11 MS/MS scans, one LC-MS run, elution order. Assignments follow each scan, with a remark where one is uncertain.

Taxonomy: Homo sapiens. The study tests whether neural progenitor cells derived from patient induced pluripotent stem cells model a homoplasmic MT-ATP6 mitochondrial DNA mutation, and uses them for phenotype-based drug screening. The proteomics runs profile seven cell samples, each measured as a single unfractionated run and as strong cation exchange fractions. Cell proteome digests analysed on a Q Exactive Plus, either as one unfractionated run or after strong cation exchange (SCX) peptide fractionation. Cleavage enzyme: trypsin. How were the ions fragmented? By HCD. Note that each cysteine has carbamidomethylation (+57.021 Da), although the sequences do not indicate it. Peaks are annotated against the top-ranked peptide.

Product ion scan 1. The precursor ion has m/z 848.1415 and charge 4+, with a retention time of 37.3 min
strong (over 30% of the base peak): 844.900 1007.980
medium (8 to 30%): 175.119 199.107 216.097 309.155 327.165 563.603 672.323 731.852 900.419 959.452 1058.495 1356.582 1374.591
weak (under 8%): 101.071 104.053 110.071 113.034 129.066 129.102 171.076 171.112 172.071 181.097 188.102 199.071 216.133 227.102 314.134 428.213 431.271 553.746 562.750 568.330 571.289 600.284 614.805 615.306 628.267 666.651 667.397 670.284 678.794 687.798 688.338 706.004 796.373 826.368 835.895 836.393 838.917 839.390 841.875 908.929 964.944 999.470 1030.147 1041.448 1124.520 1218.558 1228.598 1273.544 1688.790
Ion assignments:
175.12: y1 +R
431.27: y3 +QK
568.33: y4 +H
667.40: y5 +V
571.29: y10++
1228.60: y11 +S
614.81: y11++
688.34: y12++ +F
731.85: y13++ +S
796.37: y14++ +E
1688.79: y15 +P
844.90: y15++
563.60: y15+++
908.93: y16++ +Q
959.45: y17++ +T
1007.98: y18++ +P
672.32: y18+++
1058.50: y19++ +T
706.00: y19+++
216.10: b2 +TN
826.37: b8
1041.45: b10 +QS
1273.54: b12 +TM
1374.59: b13 +T
687.80: b13++
835.90: y15-H2O++
836.39: y15-NH3++
900.42: y16-NH3++
999.47: y18-NH3++
199.07: b2-NH3
562.75: b11-H2O++
628.27: b12-H2O++
1356.58: b13-H2O
678.79: b13-H2O++
841.88: b16-H2O++
188.10: a2
171.11: TP-CO internal
181.10: TP-H2O internal
199.11: TP internal
227.10: PE internal
309.16: PTQ-H2O internal
314.13: PES internal
327.17: PTQ internal
428.21: TPTQ internal
101.07: imm Q
104.05: imm M
110.07: imm H
615.31: y11++ 13C
Best candidate: TNSDSALHQSTMTPTQPESFSSGSQDVHQKR selected as M+1, probability 0.90
Backbone bonds with an ion: 17 of 30; Order not shown by the fragments: T1-N2, S3-H8, Q9-S10, T11-M12, S22-D26, Q29-K30

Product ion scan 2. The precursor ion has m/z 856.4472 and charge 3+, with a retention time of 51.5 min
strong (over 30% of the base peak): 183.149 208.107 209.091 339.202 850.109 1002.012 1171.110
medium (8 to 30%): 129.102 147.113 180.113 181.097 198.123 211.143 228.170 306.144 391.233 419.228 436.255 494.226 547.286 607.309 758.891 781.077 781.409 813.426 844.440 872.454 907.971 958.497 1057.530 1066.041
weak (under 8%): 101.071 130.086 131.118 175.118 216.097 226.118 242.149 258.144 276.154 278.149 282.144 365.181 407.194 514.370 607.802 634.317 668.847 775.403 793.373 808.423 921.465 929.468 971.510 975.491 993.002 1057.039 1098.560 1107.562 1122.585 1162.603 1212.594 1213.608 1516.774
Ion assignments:
147.11: y1 +K
276.15: y2 +E
407.19: y3 +M
494.23: y4 +S
607.31: y5 +I
793.37: y7 +GE
921.47: y8 +K
1516.77: y13
758.89: y13++
808.42: y14++ +V
872.45: y16++ +GA
907.97: y17++ +A
958.50: y18++ +T
1002.01: y19++ +S
1066.04: y20++ +Q
1122.59: y21++ +I
1171.11: y22++ +P
781.08: y22+++
813.43: y23+++ +P
226.12: b2 +QP
436.26: b4 +PI
129.10: y1-H2O
130.09: y1-NH3
258.14: y2-H2O
993.00: y19-H2O++
1057.04: y20-H2O++
1057.53: y20-NH3++
1162.60: y22-NH3++
208.11: b2-H2O
209.09: b2-NH3
306.14: b3-NH3
419.23: b4-NH3
547.29: b5-NH3
634.32: b6-NH3
971.51: b19-H2O++
101.07: a1
198.12: a2
850.11: precursor-H2O+++
183.15: PI-CO internal
211.14: PI internal
216.10: QS internal
242.15: IQ internal
339.20: PIQ internal
781.41: y22+++ 13C
Best candidate: QPPIQSTAGAVPVRNEKGEISMEK selected as M+1, probability 0.90
Backbone bonds with an ion: 17 of 23; Order not shown by the fragments: G9-A10, P12-E16, G18-E19

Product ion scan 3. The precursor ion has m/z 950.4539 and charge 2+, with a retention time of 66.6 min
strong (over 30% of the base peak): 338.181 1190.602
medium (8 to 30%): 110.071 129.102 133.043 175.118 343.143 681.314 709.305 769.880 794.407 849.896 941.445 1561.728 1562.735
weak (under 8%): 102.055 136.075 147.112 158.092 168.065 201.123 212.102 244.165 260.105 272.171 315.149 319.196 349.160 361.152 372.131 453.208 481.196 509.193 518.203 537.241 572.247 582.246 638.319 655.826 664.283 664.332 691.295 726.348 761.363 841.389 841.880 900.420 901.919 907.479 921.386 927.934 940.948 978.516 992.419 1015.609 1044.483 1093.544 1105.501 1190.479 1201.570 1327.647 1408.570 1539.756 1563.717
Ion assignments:
175.12: y1 +R
338.18: y2 +Y
453.21: y3 +D
582.25: y4 +E
681.31: y5 +V
794.41: y6 +L
907.48: y7 +I
978.52: y8 +A
1093.54: y9 +D
1190.60: y10 +P
1327.65: y11 +H
664.33: y11++
769.88: y13++ +PN
849.90: y14++ +C
900.42: y15++ +T
201.12: b2 +VT
361.15: b3 +C
572.25: b5 +PN
709.31: b6 +H
921.39: b8 +PD
992.42: b9 +A
1105.50: b10 +I
1561.73: b14
158.09: y1-NH3
664.28: y5-NH3
655.83: y11-NH3++
761.36: y13-NH3++
841.39: y14-NH3++
343.14: b3-H2O
691.30: b6-H2O
1201.57: b11-NH3
940.95: precursor-H2O++
941.45: precursor-NH3++
212.10: PN internal
349.16: PNH internal
372.13: CPN internal
509.19: CPNH internal
102.06: imm E
110.07: imm H
133.04: imm C(cam)
136.08: imm Y
1562.74: b14 13C
Best candidate: VTCPNHPDAILVEDYR selected as M+1, probability 0.90
Backbone bonds with an ion: 14 of 15; Order not shown by the fragments: P4-N5

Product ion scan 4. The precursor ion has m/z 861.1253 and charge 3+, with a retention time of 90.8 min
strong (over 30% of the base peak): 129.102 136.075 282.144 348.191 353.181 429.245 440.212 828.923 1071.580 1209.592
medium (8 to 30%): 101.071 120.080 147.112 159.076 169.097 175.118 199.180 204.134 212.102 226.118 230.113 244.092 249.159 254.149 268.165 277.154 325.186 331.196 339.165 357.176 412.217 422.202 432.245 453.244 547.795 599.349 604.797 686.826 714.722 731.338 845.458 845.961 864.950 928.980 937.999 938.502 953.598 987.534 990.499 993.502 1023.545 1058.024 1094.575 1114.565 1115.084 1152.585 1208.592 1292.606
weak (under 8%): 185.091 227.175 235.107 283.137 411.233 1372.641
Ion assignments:
147.11: y1 +K
331.20: y3 +PS
432.25: y4 +T
1094.58: y10
547.80: y10++
845.46: y15++
938.00: y17++ +GQ
987.53: y18++ +V
1071.58: y20++ +PA
1115.08: y21++ +S
282.14: b3 +[-17.0265]-QVA
353.18: b4 +A
440.21: b5 +S
129.10: y1-H2O
422.20: b5-H2O
254.15: a3
325.19: a4
412.22: a5
212.10: AAS-H2O internal
230.11: AAS internal
268.17: PAV internal
283.14: GQP internal
453.24: PAVGQ internal
101.07: imm Q
845.96: y15++ 13C
938.50: y17++ 13C
Best candidate: [-17.0265]-QVAASPAVGQPLQKEPSLHLDTPSK, probability 0.90
Precursor error: -0.3 ppm; Backbone bonds with an ion: 10 of 24; Order not shown by the fragments: Q1-A3, P6-A7, G9-Q10, P11-E15, P16-D21, P23-S24

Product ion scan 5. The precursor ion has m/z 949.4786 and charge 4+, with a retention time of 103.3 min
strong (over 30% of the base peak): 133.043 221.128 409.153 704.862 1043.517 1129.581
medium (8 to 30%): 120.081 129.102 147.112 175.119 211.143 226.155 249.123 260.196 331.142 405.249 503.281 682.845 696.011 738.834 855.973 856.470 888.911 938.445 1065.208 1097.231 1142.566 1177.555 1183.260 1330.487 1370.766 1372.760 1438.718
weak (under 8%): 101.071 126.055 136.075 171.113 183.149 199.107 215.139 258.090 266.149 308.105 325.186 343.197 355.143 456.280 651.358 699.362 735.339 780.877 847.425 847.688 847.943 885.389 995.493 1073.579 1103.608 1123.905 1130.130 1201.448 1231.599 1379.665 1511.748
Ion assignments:
147.11: y1 +K
260.20: y2 +L
503.28: y4 +NE
1231.60: y11
780.88: y15++
888.91: y17++ +SE
938.45: y18++ +V
1043.52: y20++ +PL
696.01: y20+++
1142.57: y22++ +PT
1097.23: y32+++
1129.58: y33+++ +P
249.12: b2 +TF
409.15: b3 +C
1511.75: b14
129.10: y1-H2O
699.36: y6-H2O
221.13: a2
171.11: TP-CO internal
183.15: PL-CO internal
199.11: TP internal
211.14: PL internal
226.16: PK internal
258.09: CP internal
308.11: FC internal
343.20: DKV internal
355.14: CPP internal
405.25: PPPL internal
120.08: imm F
133.04: imm C(cam)
Best candidate: TFCPPPLPKPSSTTPTPLVSETGGNSPSDKVDNELK, probability 0.90
Precursor error: +3.5 ppm; Backbone bonds with an ion: 12 of 35; Order not shown by the fragments: T1-F2, P5-T14, P15-T16, P17-L18, S20-E21, T22-N25, S26-D32, N33-E34

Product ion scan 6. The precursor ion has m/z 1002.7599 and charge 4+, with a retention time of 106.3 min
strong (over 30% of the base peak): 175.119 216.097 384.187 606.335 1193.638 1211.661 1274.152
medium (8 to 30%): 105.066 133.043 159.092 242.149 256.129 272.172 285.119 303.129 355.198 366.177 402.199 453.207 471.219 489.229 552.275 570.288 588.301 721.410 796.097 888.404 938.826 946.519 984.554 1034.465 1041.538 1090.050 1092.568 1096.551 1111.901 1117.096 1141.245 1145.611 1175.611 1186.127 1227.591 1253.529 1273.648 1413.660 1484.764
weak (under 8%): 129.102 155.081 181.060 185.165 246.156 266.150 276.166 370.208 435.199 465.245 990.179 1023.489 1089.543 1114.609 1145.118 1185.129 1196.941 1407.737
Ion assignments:
175.12: y1 +R
246.16: y2 +A
721.41: y6
946.52: y8 +PQ
1114.61: y10 +PA
1211.66: y11 +P
606.34: y11++
1117.10: y20++
1145.61: y21++ +G
1274.15: y23++ +CP
1407.74: y26++ +PGL
938.83: y26+++
1484.76: y28++ +PG
990.18: y28+++
1041.54: y30+++ +PG
1111.90: y33+++ +GPG
216.10: b2 +SQ
303.13: b3 +S
402.20: b4 +V
489.23: b5 +S
588.30: b6 +V
465.25: y8-NH3++
285.12: b3-H2O
384.19: b4-H2O
471.22: b5-H2O
570.29: b6-H2O
155.08: GP internal
266.15: PPA internal
366.18: PGPN internal
133.04: imm C(cam)
Best candidate: SQSVSVSGPGPGPGPGLCPGPNVLLNQQN[+0.9840]PPAPQPQHLAR, probability 0.25; else SQSVSVSGPGPGPGPGLCPGPN[+0.9840]VLLNQQNPPAPQPQHLAR, probability 0.20; else SQSVSVSGPGPGPGPGLCPGPNVLLN[+0.9840]QQNPPAPQPQHLAR, probability 0.15; else SQSVSVSGPGPGPGPGLCPGPNVLLNQ[+0.9840]QNPPAPQPQHLAR, probability 0.10

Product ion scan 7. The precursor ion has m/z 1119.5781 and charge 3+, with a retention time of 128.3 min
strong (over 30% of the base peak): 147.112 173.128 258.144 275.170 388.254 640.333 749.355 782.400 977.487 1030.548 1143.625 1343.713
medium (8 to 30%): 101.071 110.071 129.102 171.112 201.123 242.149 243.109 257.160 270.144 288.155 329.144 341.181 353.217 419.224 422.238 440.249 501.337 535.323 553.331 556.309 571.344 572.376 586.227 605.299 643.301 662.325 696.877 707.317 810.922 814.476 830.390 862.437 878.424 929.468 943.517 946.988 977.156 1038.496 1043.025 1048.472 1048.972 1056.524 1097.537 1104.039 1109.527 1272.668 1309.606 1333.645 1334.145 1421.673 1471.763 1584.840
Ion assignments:
147.11: y1 +K
275.17: y2 +Q
388.25: y3 +I
501.34: y4 +I
572.38: y5 +A
814.48: y7 +NQ
943.52: y8 +E
1030.55: y9 +S
1143.63: y10 +I
1272.67: y11 +E
1343.71: y12 +A
1471.76: y13 +Q
1584.84: y14 +L
129.10: y1-H2O
257.16: y2-H2O
258.14: y2-NH3
586.23: b5-NH3
707.32: b12-NH3++
101.07: a1
329.14: QAE internal
Best candidate: QMNQTLQDKTNQIDLLQAEISENQAIIQK selected as M+1, probability 0.75

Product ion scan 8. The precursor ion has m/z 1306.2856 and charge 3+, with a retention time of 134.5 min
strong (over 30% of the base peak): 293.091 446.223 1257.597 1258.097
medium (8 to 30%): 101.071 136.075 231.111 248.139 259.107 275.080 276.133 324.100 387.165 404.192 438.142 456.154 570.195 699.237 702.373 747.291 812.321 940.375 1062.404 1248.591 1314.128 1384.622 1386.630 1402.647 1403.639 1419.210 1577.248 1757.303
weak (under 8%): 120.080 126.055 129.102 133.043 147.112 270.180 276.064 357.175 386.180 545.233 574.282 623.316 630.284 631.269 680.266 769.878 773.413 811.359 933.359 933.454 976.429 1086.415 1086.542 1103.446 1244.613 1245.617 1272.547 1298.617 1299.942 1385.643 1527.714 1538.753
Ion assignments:
147.11: y1 +K
446.22: y4 +PSD
574.28: y5 +Q
702.37: y6 +K
773.41: y7 +A
1086.54: y10 +QNA
1244.61: y12 +SA
1538.75: y14 +FF
769.88: y14++
933.45: y18++
1257.60: y24++
1314.13: y25++ +L
1419.21: y27++ +PL
276.13: b2 +QF
404.19: b3 +Q
1402.65: b13
129.10: y1-H2O
1248.59: y24-H2O++
259.11: b2-NH3
386.18: b3-H2O
387.17: b3-NH3
545.23: b5-NH3
747.29: b7-NH3
933.36: b9-NH3
1062.40: b10-NH3
1272.55: b12-NH3
1384.62: b13-H2O
101.07: a1
248.14: a2
1299.94: precursor-H2O+++
120.08: imm F
1245.62: y12 13C
1258.10: y24++ 13C
1403.64: b13 13C
Best candidate: QFQGTDSGEEPLLPTSESFGGNVFFSAQNAAKQPSDK selected as M+1, probability 0.90
Backbone bonds with an ion: 14 of 36; Order not shown by the fragments: Q1-F2, G4-E10, P11-L12, P14-F19, G20-V23, S26-A27, Q28-A30, P34-D36

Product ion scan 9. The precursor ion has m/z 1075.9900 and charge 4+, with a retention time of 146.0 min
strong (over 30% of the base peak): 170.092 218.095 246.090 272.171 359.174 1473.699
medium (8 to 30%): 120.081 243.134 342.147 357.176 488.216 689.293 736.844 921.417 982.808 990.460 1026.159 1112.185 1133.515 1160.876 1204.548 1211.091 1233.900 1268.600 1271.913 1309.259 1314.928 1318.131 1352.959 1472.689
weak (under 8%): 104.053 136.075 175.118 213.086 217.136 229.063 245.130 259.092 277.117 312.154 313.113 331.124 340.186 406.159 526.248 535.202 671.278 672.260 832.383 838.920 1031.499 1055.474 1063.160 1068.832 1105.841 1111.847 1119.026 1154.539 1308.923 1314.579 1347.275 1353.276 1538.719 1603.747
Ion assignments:
175.12: y1 +R
272.17: y2 +P
921.42: y7
1133.52: y9 +PD
1472.69: y12 +PLE
736.84: y12++
990.46: y16++
1119.03: y18++ +KE
1154.54: y19++ +A
1211.09: y20++ +L
1268.60: y21++ +D
1318.13: y22++ +V
1473.70: y25++ +PDV
982.81: y25+++
1068.83: y27+++ +EE
1111.85: y28+++ +E
1160.88: y29+++ +F
1204.55: y30+++ +M
1314.58: y33+++ +ENS
246.09: b2 +NM
359.17: b3 +I
488.22: b4 +E
689.29: b6 +NS
229.06: b2-NH3
342.15: b3-NH3
671.28: b6-H2O
672.26: b6-NH3
218.10: a2
213.09: PD internal
217.14: MI-CO internal
243.13: IE internal
245.13: MI internal
259.09: EE internal
277.12: FE internal
312.15: PDV internal
313.11: ENS-H2O internal
331.12: ENS internal
340.19: PLE internal
357.18: IEN internal
406.16: FEE internal
526.25: PDVVD internal
535.20: FEEE internal
104.05: imm M
120.08: imm F
136.08: imm Y
1112.19: y28+++ 13C
Best candidate: NMIENSMFEEEPDVVDLAKEPCLHPLEPDEVEYEPR selected as M+1, probability 0.90
Backbone bonds with an ion: 19 of 35; Order not shown by the fragments: N1-M2, N5-S6, P12-V14, K19-E20, P21-H24, P25-E27, P28-D29, E30-E34

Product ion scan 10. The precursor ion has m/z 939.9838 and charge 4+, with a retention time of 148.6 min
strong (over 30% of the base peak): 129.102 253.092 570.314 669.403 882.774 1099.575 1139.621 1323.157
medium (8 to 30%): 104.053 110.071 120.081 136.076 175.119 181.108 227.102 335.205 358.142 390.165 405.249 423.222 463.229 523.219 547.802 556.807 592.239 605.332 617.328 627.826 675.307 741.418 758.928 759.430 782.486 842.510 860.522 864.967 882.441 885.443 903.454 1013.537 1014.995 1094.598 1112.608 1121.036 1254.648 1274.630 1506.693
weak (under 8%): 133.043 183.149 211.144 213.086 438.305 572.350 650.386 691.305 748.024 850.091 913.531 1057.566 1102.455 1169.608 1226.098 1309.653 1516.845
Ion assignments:
175.12: y1 +R
572.35: y5
669.40: y6 +P
335.21: y6++
782.49: y7 +L
913.53: y8 +M
1139.62: y10 +PE
570.31: y10++
1254.65: y11 +D
627.83: y11++
1015.00: y18++
1121.04: y20++ +PD
1226.10: y22++ +PL
1274.63: y23++ +P
850.09: y23+++
1323.16: y24++ +P
882.44: y24+++
253.09: b2 +HD
463.23: b4 +PL
675.31: b6 +PD
885.44: b8 +PL
1013.54: b9 +K
1112.61: b10 +V
556.81: b10++
605.33: b11++ +P
1516.85: b14 +PPL
758.93: b14++
864.97: b16++ +PD
1309.65: b24++
1094.60: b10-H2O
547.80: b10-H2O++
183.15: PL-CO internal
211.14: PL internal
213.09: DP internal
227.10: PE internal
358.14: PEM internal
405.25: PPPL internal
423.22: DPLP internal
438.31: PLKV internal
617.33: PPPLPD internal
650.39: PDPLKV internal
104.05: imm M
110.07: imm H
133.04: imm C(cam)
759.43: b14++ 13C
882.77: y24+++ 13C
Best candidate: HDPLPDPLKVPPPLPDPSSICMVDPEMLPPKTAR, probability 0.99
Precursor error: -0.7 ppm; Backbone bonds with an ion: 17 of 33; Order not shown by the fragments: H1-D2, P3-L4, P5-D6, P7-L8, P13-L14, P15-D16, P17-V23, P25-E26, P30-A33

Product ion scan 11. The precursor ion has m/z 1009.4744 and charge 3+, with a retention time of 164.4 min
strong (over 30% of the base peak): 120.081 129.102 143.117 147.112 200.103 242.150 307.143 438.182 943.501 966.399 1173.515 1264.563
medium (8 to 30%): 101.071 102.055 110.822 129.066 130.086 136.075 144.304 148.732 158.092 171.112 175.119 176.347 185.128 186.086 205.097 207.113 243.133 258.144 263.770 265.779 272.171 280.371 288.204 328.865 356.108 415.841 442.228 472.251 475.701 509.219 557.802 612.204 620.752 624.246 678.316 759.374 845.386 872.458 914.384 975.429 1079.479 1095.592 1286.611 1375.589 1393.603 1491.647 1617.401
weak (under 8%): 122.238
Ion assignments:
147.11: y1 +K
307.14: y2 +C
438.18: y3 +M
509.22: y4 +A
624.25: y5 +D
966.40: y8 +NDL
1079.48: y9 +L
1264.56: y11 +GQ
258.14: b2 +KE
845.39: b7
1173.52: b10 +EAQ
1286.61: b11 +I
129.10: y1-H2O
130.09: y1-NH3
1375.59: y12-NH3
678.32: b12-H2O++
158.09: QG-CO internal
186.09: QG internal
200.10: AQ internal
242.15: QI internal
243.13: EL internal
442.23: LEAQ internal
101.07: imm Q
102.06: imm E
120.08: imm F
Best candidate: KESEEELEAQISFLQGQLNDLDAMCK selected as M+1, probability 0.85; else KESEEELEAQISFLQ[+0.9840]GQLNDLDAMCK, probability 0.05
Backbone bonds with an ion: 12 of 25; Order not shown by the fragments: K1-E2, S3-L7, E8-Q10, S12-Q15, G16-Q17, N19-L21